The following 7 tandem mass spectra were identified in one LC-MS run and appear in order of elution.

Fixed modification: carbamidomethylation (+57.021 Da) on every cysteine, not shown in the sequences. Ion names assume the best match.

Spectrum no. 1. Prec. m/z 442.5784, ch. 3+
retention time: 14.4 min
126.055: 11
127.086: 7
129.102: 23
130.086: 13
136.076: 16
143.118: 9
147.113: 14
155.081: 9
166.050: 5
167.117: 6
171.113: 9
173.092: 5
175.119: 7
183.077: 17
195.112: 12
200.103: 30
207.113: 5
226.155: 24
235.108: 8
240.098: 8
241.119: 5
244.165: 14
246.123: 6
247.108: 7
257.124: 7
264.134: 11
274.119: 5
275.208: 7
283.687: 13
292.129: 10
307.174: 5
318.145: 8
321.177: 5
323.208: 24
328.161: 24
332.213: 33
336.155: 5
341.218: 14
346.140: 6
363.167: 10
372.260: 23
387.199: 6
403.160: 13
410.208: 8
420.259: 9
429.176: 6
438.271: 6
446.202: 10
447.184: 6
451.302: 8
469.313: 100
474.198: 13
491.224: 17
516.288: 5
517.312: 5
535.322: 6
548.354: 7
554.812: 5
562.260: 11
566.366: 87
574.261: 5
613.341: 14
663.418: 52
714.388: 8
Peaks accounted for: 129.10 y_1-H2O, 130.09 y_1-NH3, 136.08 imm Y, 147.11 y_1, 155.08 internal-AT-H2O, 167.12 internal-PP-CO, 173.09 internal-AT, 183.08 b_2-NH3, 195.11 internal-PP, 200.10 b_2, 207.11 internal-YA-CO, 226.16 internal-PK, 235.11 internal-YA, 257.12 internal-QQ, 264.13 internal-QY-CO, 275.21 y_2, 283.69 y_5++, 292.13 internal-QY, 318.15 internal-YAT-H2O, 323.21 internal-PPK, 328.16 b_3, 332.21 y_6++, 336.16 internal-YAT, 363.17 internal-QYA, 372.26 y_3, 420.26 internal-PPPK, 451.30 y_4-H2O, 469.31 y_4, 474.20 b_4-NH3, 491.22 b_4, 517.31 internal-PPPPK, 554.81 y_10-H2O++, 562.26 b_5, 566.37 y_5, 663.42 y_6
Interpretation: AQQYATPPPPKK
Match confidence: 99%

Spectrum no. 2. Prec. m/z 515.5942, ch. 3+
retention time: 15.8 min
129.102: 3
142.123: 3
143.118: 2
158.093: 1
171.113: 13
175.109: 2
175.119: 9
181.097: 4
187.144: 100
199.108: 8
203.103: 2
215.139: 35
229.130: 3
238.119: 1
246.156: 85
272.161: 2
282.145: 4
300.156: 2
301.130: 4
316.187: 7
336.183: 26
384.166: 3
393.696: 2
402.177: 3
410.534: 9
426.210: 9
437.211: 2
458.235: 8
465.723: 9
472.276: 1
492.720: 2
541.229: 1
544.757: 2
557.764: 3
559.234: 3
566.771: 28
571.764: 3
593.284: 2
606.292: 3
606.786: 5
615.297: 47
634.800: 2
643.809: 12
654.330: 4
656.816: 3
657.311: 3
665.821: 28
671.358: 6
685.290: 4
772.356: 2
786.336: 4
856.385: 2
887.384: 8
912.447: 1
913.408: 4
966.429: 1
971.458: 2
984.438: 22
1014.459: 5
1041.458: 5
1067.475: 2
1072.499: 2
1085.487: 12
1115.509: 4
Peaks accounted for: 158.09 y_1-NH3, 171.11 internal-TP-CO, 175.11 internal-TT-CO, 175.12 y_1, 181.10 y_3++, 187.14 a_2, 199.11 internal-TP, 203.10 internal-TT, 215.14 b_2, 229.13 y_2-NH3, 246.16 y_2, 282.15 internal-TPT-H2O, 300.16 internal-TPT, 316.19 b_3, 336.18 y_6++, 393.70 y_7++, 410.53 y_12+++, 426.21 internal-DGRP, 437.21 y_8++, 458.24 y_4, 465.72 y_9++, 557.76 y_11-H2O++, 559.23 internal-PTTGSD, 566.77 y_11++, 606.29 y_12-H2O++, 606.79 y_12-NH3++, 615.30 y_12++, 654.33 y_6-NH3, 656.82 y_13-H2O++, 657.31 y_13-NH3++, 665.82 y_13++, 671.36 y_6, 856.39 y_8-NH3, 1014.46 y_10-NH3, 1115.51 y_11-NH3
Interpretation: TITPTTGSDGRPDAR
Match confidence: 99%

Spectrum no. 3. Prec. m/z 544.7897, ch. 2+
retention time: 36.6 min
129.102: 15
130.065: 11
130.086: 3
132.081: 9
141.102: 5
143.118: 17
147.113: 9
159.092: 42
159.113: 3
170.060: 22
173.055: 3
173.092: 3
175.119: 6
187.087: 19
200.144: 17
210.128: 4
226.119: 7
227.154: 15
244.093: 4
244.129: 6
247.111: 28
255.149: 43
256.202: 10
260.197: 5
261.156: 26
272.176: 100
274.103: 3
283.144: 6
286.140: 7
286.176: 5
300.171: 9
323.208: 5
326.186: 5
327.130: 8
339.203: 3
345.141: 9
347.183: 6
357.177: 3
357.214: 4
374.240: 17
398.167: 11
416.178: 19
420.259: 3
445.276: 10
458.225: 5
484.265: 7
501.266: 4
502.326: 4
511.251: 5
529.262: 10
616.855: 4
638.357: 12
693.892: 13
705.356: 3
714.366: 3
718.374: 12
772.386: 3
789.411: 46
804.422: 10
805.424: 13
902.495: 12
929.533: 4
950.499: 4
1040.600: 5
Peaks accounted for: 129.10 y_1-H2O, 130.09 y_1-NH3, 147.11 y_1, 159.09 imm W, 173.06 internal-GD, 173.09 internal-TA, 244.09 internal-AGD, 244.13 y_2-NH3, 261.16 y_2, 272.18 a_2, 274.10 internal-GDT, 286.18 internal-TAL, 300.17 b_2, 345.14 internal-AGDT, 357.18 internal-IAGD, 357.21 y_3-NH3, 374.24 y_3, 445.28 y_4, 718.37 y_7, 772.39 y_8-NH3, 789.41 y_8, 902.50 y_9
Interpretation: WIAGDTALNK
Match confidence: 99%

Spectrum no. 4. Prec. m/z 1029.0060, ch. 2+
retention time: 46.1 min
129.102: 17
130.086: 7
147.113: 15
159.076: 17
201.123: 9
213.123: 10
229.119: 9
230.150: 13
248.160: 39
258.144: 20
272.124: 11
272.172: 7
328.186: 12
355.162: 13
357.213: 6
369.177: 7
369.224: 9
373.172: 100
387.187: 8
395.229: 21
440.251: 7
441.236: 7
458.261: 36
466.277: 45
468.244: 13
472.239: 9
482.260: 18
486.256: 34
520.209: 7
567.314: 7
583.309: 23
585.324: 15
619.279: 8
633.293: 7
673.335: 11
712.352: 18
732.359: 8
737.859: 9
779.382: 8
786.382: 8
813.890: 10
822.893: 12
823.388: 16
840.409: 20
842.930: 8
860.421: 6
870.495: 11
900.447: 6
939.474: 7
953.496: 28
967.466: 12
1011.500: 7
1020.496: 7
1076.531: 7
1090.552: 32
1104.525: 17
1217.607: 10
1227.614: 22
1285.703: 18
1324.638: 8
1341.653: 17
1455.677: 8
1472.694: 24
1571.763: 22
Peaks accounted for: 129.10 y_1-H2O, 130.09 y_1-NH3, 147.11 y_1, 159.08 b_2, 201.12 internal-DI-CO, 229.12 internal-DI, 230.15 a_3, 248.16 y_2, 258.14 b_3, 272.12 internal-GVD, 328.19 internal-VDI, 355.16 b_4-H2O, 373.17 b_4, 395.23 y_3, 458.26 a_5, 468.24 b_5-H2O, 472.24 internal-LQET, 482.26 y_4, 486.26 b_5, 520.21 internal-MNHH, 567.31 b_6-H2O, 583.31 y_5, 585.32 b_6, 673.34 b_12++, 712.35 y_6, 737.86 b_13++, 779.38 b_14-H2O++, 786.38 y_13++, 822.89 b_15-H2O++, 823.39 y_7-NH3, 840.41 y_7, 842.93 y_14++, 900.45 y_15++, 939.47 a_9, 953.50 y_8, 967.47 b_9, 1020.50 parent-NH3++, 1076.53 a_10, 1090.55 y_9, 1104.53 b_10, 1217.61 b_11, 1227.61 y_10, 1324.64 y_11-NH3, 1341.65 y_11, 1455.68 y_12-NH3, 1472.69 y_12, 1571.76 y_13
Interpretation: TGVDIVMNHHLQETSFTK
Match confidence: 99%

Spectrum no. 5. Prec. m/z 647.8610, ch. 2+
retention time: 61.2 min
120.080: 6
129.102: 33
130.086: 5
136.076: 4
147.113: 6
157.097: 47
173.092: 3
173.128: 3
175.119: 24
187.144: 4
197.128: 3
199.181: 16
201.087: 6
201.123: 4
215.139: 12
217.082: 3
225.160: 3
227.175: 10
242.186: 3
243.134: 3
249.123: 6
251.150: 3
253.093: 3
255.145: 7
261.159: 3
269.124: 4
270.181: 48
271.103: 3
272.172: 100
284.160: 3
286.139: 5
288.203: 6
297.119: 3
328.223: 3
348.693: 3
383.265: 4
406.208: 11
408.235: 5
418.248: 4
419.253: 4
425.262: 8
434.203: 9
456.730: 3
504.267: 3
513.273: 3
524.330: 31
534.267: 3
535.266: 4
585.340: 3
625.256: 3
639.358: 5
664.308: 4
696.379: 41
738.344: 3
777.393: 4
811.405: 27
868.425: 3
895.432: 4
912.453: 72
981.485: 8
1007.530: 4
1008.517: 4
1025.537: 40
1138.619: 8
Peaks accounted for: 129.10 a_1, 157.10 b_1, 175.12 y_1, 187.14 internal-LT-CO, 197.13 internal-LT-H2O, 199.18 internal-LL-CO, 215.14 internal-LT, 217.08 internal-TD, 227.18 internal-LL, 242.19 a_2, 251.15 internal-HI, 270.18 b_2, 288.20 y_2, 328.22 internal-LLT, 348.69 y_6++, 383.27 b_3, 406.21 y_7++, 408.24 y_3-NH3, 425.26 y_3, 456.73 y_8++, 513.27 y_9++, 524.33 y_4, 639.36 y_5, 696.38 y_6, 811.41 y_7, 895.43 y_8-NH3, 912.45 y_8, 1008.52 y_9-NH3, 1025.54 y_9, 1138.62 y_10
Interpretation: [Carbamyl]-LLLTDGDVHIR
Match confidence: 99%

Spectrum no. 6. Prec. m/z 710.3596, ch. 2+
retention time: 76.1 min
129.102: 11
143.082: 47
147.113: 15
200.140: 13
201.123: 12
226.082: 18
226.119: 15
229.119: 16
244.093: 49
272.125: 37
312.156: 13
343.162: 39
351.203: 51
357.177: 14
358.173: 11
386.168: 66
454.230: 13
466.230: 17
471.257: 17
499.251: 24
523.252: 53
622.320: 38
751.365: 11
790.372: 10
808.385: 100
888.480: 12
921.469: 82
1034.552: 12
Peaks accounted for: 129.10 y_1-H2O, 143.08 b_1, 147.11 y_1, 201.12 internal-EV-CO, 226.08 internal-EN-H2O, 229.12 internal-EV, 244.09 internal-EN, 272.13 b_2, 343.16 internal-GEVG, 351.20 y_3, 357.18 internal-ENI, 358.17 a_3, 386.17 b_3, 466.23 y_4, 471.26 a_4, 499.25 b_4, 523.25 y_5, 622.32 y_6, 751.37 y_7, 790.37 y_8-H2O, 808.39 y_8, 921.47 y_9, 1034.55 y_10
Interpretation: [Carbamyl]-VENILGEVGDGFK
Match confidence: 99%

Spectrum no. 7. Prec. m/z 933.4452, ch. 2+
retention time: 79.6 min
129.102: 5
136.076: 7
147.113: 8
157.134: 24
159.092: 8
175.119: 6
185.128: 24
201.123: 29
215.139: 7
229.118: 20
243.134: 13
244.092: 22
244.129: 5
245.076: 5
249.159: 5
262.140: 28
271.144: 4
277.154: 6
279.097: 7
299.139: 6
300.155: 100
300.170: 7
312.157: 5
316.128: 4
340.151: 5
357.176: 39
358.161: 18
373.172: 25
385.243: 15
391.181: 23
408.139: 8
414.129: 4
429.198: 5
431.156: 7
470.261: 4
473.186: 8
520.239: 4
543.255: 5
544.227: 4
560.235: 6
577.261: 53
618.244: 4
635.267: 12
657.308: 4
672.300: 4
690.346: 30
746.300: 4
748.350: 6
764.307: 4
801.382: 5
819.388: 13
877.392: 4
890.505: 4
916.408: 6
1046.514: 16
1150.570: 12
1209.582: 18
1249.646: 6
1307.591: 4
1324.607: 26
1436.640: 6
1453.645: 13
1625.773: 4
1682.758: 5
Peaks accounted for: 129.10 y_1-H2O, 136.08 imm Y, 147.11 y_1, 157.13 a_2, 159.09 imm W, 185.13 b_2, 201.12 internal-DL-CO, 215.14 internal-LE-CO, 229.12 internal-DL, 243.13 internal-LE, 244.09 internal-NE, 244.13 y_2-H2O, 245.08 internal-ED, 249.16 internal-YL-CO, 262.14 y_2, 277.15 internal-YL, 279.10 internal-DY, 300.16 b_3, 300.17 internal-LW, 316.13 internal-WE, 340.15 internal-DLE-H2O, 357.18 internal-LNE, 358.16 internal-DLE, 373.17 y_3-H2O, 391.18 y_3, 408.14 internal-EDY, 429.20 internal-ADLE, 431.16 internal-WED, 470.26 internal-LNEL, 473.19 internal-DLED, 520.24 internal-YLNE, 543.26 internal-NELW, 560.24 y_4-NH3, 577.26 y_4, 657.31 b_6, 690.35 y_5, 801.38 y_6-H2O, 819.39 y_6, 916.41 y_7-NH3, 1046.51 y_8, 1209.58 y_9, 1324.61 y_10, 1453.65 y_11
Interpretation: LADLEDYLNELWEDK
Match confidence: 99%

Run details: Organism of origin: Homo sapiens. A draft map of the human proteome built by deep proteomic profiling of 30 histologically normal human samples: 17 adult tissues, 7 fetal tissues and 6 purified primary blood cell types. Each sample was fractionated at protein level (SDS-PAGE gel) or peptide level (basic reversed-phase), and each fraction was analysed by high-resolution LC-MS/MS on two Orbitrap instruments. The sample: clinical group: histologically normal; time: adult; material: CD4+ T cells; extract: basic reversed-phase peptide fractionation; method: basic reversed-phase fractionation, LTQ Orbitrap Elite; fraction: 12. Fragmentation type: HCD.